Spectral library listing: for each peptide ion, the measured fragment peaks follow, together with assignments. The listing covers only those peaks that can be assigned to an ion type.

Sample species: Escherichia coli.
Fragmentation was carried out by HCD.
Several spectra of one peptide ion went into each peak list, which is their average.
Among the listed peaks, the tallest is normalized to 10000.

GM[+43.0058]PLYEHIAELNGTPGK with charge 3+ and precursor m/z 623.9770
104.053,709 [M immonium]
110.071,2206 [H immonium]
129.102,2294 [y1-18]
130.086,864 [y1-17]
136.076,2708 [Y immonium]
147.113,1694 [y1]
186.123,936 [y2-18]
204.134,1569 [y2]
283.176,776 [y3-18]
301.187,10000 [y3]
374.207,703 [internal PLY]
430.170,792 [internal YEH]
503.249,841 [internal PLYE]
568.807,757 [y11^2]
573.299,990 [y6]
640.306,2272 [b11-18^2]
714.859,950 [y13^2]
753.394,1421 [internal PLYEHI]
810.921,609 [y15-18^2]
815.423,983 [y8]
819.927,2477 [y15^2]
868.448,863 [y9-18]
886.460,2346 [y9]
982.523,830 [y10-17]
999.549,864 [y10]
1136.607,731 [y11]
ID confidence: 0.99